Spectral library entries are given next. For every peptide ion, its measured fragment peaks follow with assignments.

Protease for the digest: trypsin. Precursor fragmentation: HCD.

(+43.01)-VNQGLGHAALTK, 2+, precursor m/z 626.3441
115.0864	12	a1
129.1021	9	y1-H2O
130.0861	5	y1-NH3
132.0766	4	?
143.0813	13	b1
147.1126	15	y1
148.5058	2	?
173.1282	3	?
175.1186	4	?
178.3140	8	?
178.3206	18	?
184.1078	7	?
189.0868	3	?
195.0762	4	?
201.1230	5	?
212.1026	42	?
214.1182	7	?
217.0813	2	?
223.1555	2	?
226.0816	4	?
230.1494	4	y2-H2O
240.0972	2	b2-NH3
240.1342	3	?
243.1084	14	?
248.1601	16	y2
257.1241	9	b2
274.1504	5	?
283.1033	2	?
296.1236	2	?
300.1297	4	int(NQG)
337.1611	2	int(GHAA)
342.1770	2	?
361.2440	4	y3
364.2079	10	?
366.1765	2	?
385.1829	4	b3
412.7344	100	?
425.1772	5	b4-NH3
432.2809	6	y4
442.2039	12	b4
446.2759	3	?
449.2339	2	?
450.2449	5	?
489.2795	7	y10-H2O++
489.7718	10	y10-NH3++
497.7583	11	?
498.2853	4	y10++
503.2765	6	?
503.3181	10	y5
518.2819	14	?
526.2689	16	?
529.2739	2	?
537.7870	12	?
546.7932	5	y11-NH3++
555.3058	19	y11++
560.7894	5	?
561.3022	3	?
563.3249	3	?
569.7844	8	?
596.3273	7	?
604.8397	14	?
617.8285	7	precursor-NH3++
620.3506	6	?
630.3559	4	?
640.3767	8	y6
697.3976	35	y7
698.3591	3	?
721.3958	3	?
727.4078	38	?
732.3398	2	b7-NH3
749.3675	5	b7
755.3819	14	?
806.4481	3	?
810.4813	15	y8
820.4041	4	b8
824.4603	89	?
826.4178	10	?
848.4320	3	?
849.4931	3	y9-H2O
862.4514	4	?
867.5026	46	y9
874.4135	2	b9-NH3
891.4395	5	b9
897.4550	7	?
905.4243	3	?
938.5029	9	?
949.4682	4	?
978.5347	10	y10-NH3
992.4548	3	?
994.5095	4	?
995.5585	7	y10
1001.5413	2	?
1004.5256	4	b10
1035.5563	9	?
1051.5294	9	?
1054.5293	4	?
1092.5750	3	y11-NH3
1109.6025	9	y11
1120.5675	3	?
1138.5587	3	?
Confidence: 85%

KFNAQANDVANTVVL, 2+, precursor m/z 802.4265
136.0752	7	?
148.5064	6	?
171.1487	10	int(VV-CO)
173.1279	3	int(TV-CO)
175.1185	4	?
178.3186	32	?
186.0866	6	int(NA)
186.1231	7	?
187.1437	3	?
188.1021	2	int(NT-CO)
197.1277	2	?
198.0866	19	int(NT-H2O)
199.1433	10	int(VV)
201.1226	6	int(TV)
216.0972	10	int(NT)
228.1335	2	?
231.1696	19	y2
235.1070	3	?
249.1592	4	?
252.0972	4	?
269.1237	13	int(ANT-H2O)
270.1808	3	?
276.1700	3	b2
286.1035	2	?
287.1339	7	int(ANT)
297.1552	4	int(NTV-H2O)
300.1912	2	int(TVV)
301.1136	3	int(AND)
315.1654	5	int(NTV)
327.2023	2	?
360.1910	3	?
361.1937	3	?
368.1929	3	?
372.1874	2	?
390.2103	3	b3
395.1010	3	?
414.2342	2	int(NTVV)
445.2110	12	b8++
461.2498	6	b4
467.2601	2	?
471.7435	3	?
480.7477	5	?
486.2306	4	b9-NH3++
494.7451	8	b9++
530.2639	4	b10++
572.2809	5	b5-NH3
587.2846	8	b11++
589.3078	12	b5
597.2607	3	?
615.3013	6	?
615.7953	7	?
619.7987	4	?
620.2918	8	?
628.8034	100	b12-H2O++
637.8088	53	b12++
643.3163	2	b6-NH3
660.3448	8	b6
664.3403	10	?
664.8375	11	?
668.2979	4	?
669.3320	5	?
678.3381	7	b13-H2O++
694.8658	3	?
774.3880	5	b7
785.4379	5	?
824.4994	4	?
828.4946	2	?
872.3950	3	b8-NH3
889.4147	32	b8
914.4033	2	?
941.5762	3	?
943.4617	2	?
960.4910	2	a9
970.4753	3	b9-H2O
971.4579	7	b9-NH3
988.4830	49	b9
996.5452	4	?
1016.5095	3	?
1031.5250	3	a10
1042.4958	5	b10-NH3
1059.5199	50	b10
1072.5088	2	?
1076.5376	2	?
1110.5693	4	?
1111.5743	8	?
1114.5804	3	?
1156.5385	3	b11-NH3
1173.5624	19	b11
1225.6604	4	?
1230.5837	4	?
1239.5785	3	?
1256.5990	28	b12-H2O
1274.6100	16	b12
1277.6078	5	?
1339.6331	3	?
1341.6058	5	?
1355.6636	4	b13-H2O
1356.6556	5	b13-NH3
1373.6785	14	b13
1388.7218	3	?
Confidence: 99%

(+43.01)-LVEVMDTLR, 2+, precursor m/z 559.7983
106.9428	1	?
109.3601	1	?
120.0807	4	?
124.4719	1	?
129.1022	43	a1
130.0861	2	?
136.0756	2	?
140.1653	1	?
148.5070	6	?
149.5417	1	?
154.0153	1	?
157.0970	61	b1
163.7742	1	?
165.8460	1	?
175.1188	7	y1
178.3133	5	?
178.3198	37	?
183.1127	3	?
185.1647	16	?
196.8648	1	?
199.1805	1	?
201.1231	7	int(VE-CO)
205.6362	1	?
211.1443	2	?
213.1595	10	?
215.1387	1	int(TL)
221.5558	1	?
228.1703	3	a2
229.1181	17	int(VE)
233.9478	1	?
236.6981	1	?
256.1653	32	b2
265.1545	2	?
270.1813	2	?
288.2028	2	y2
289.6023	1	?
304.8563	1	?
328.1871	2	int(VEV)
342.2020	4	?
357.2131	3	a3
368.1812	2	?
372.2243	3	y3-NH3
375.9606	1	?
385.2078	21	b3
389.2502	21	y3
399.2231	1	?
427.3533	4	?
445.2762	2	?
445.3629	7	?
456.2777	2	a4
473.2752	2	?
484.2767	6	b4
486.2665	2	y4-H2O
504.2771	24	y4
541.4316	3	?
591.8736	2	?
601.2295	2	?
607.6771	2	?
635.3172	59	y5
721.4237	4	?
734.3853	65	y6
737.4034	2	?
757.4221	4	?
819.3984	2	?
834.1215	2	?
845.4171	15	y7-H2O
850.4650	7	?
863.4273	100	y7
938.9174	2	?
944.4728	2	b8
962.4951	42	y8
1097.4083	2	?
Confidence: 85%